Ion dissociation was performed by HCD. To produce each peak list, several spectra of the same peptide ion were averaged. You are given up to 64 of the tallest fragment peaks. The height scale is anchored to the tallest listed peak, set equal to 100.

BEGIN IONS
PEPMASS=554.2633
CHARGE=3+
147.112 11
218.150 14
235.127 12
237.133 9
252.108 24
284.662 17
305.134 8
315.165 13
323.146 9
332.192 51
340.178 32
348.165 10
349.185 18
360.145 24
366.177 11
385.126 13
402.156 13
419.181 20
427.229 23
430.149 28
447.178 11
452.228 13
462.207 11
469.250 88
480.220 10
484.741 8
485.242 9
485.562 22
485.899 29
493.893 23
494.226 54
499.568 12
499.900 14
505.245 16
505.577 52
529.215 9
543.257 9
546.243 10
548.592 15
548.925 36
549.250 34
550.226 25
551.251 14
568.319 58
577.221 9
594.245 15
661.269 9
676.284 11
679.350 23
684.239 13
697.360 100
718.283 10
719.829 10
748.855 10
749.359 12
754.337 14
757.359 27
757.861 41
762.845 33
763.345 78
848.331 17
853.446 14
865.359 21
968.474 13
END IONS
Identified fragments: {"y1": 147.11, "y2": 218.15, "y4++": 235.13, "internal-VH": 237.13, "internal-HN": 252.11, "y5++": 284.66, "y3-NH3": 315.17, "internal-HNA": 323.15, "y3": 332.19, "y6-H2O++": 340.18, "internal-EVH-H2O": 348.17, "y6++": 349.19, "internal-EVH": 366.18, "y8++": 427.23, "y4-NH3": 452.23, "y4": 469.25, "internal-EVHN": 480.22, "y9++": 484.74, "y9++ iso1": 485.24, "y13+++": 505.25, "p-NH3+++": 548.59, "y5": 568.32, "b5-NH3": 676.28, "y6-H2O": 679.35, "y6": 697.36, "y13++": 757.36, "y13++ iso1": 757.86, "b7-NH3": 848.33, "y8": 853.45, "b7": 865.36, "y9": 968.47}
Possible identities:
#1 FN[Ammonia-loss]WYVDGVEVHNAK [confident]
Mods: ammonia loss on N2
Calculated mass: 1659.7682 Da
Intensity explained: 52%
Order not fixed by the main ion series: N2-V5